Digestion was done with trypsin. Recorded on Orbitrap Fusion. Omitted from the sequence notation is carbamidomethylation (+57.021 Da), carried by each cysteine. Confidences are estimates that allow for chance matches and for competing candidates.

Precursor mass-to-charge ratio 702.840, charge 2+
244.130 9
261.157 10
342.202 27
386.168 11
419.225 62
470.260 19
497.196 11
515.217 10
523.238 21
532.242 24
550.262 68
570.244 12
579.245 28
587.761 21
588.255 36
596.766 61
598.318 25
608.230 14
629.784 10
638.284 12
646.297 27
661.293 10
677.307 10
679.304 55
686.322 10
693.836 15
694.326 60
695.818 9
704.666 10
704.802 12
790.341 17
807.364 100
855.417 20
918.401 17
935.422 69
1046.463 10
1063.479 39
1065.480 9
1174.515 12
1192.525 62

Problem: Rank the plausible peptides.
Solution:
- LVEQQQEMGTNK (0.99)

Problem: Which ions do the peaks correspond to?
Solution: 244.13 y2-NH3; 261.16 y2; 342.20 b3; 386.17 int(EQQ); 419.23 y4; 470.26 b4; 523.24 y9-H2O++; 532.24 y9++; 550.26 y5; 587.76 y10-H2O++; 588.26 y10-NH3++; 596.77 y10++; 598.32 b5; 646.30 y11++; 661.29 y6-H2O; 679.30 y6; 693.84 p-H2O++; 694.33 p-NH3++; 790.34 y7-NH3; 807.36 y7; 855.42 b7; 918.40 y8-NH3; 935.42 y8; 1046.46 y9-NH3; 1063.48 y9; 1174.52 y10-H2O; 1192.53 y10

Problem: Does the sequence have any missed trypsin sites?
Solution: Missed cleavages: none.

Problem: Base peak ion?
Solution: m/z 807.364 is assigned as y7, that is, the last 7 residues (QEMGTNK), charge 1+.

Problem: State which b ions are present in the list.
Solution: b3, b4, b5 and b7.

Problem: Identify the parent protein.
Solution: Cytidylate kinase (cmk, A0AAC9D532, Flavobacterium anhuiense), residues 116 to 127.